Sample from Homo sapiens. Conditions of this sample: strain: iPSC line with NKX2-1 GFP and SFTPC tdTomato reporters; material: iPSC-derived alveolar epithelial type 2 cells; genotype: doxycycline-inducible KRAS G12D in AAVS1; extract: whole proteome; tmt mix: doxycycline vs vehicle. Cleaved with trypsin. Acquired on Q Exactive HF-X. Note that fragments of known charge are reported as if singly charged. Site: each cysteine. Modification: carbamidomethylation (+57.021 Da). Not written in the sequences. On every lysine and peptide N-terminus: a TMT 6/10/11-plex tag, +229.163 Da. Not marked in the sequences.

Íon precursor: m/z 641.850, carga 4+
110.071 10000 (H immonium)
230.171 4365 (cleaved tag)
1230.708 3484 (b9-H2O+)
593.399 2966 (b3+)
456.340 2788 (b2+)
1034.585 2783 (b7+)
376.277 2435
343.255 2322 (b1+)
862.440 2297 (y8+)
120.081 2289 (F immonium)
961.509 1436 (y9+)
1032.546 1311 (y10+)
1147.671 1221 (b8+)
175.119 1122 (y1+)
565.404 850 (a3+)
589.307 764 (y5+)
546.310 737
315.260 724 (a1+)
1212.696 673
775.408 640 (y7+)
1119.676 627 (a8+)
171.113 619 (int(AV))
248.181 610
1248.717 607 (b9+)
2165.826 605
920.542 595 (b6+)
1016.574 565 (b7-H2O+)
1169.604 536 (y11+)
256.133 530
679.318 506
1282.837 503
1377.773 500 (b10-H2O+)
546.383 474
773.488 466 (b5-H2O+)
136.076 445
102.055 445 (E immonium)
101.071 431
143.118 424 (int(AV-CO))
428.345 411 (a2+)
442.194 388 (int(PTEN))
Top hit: LIHPTENITFHAVSSVVNNSR [0.99]
Molecular formula: C110[13C]4H183N32[15N]O34; Calculated mass: 2563.3710 Da; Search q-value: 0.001; From protein: Abasic site processing protein HMCES (HMCES, Q96FZ2); Residues: 240-260; Order not shown by the fragments: P4-E6, S15-V16, V17-S20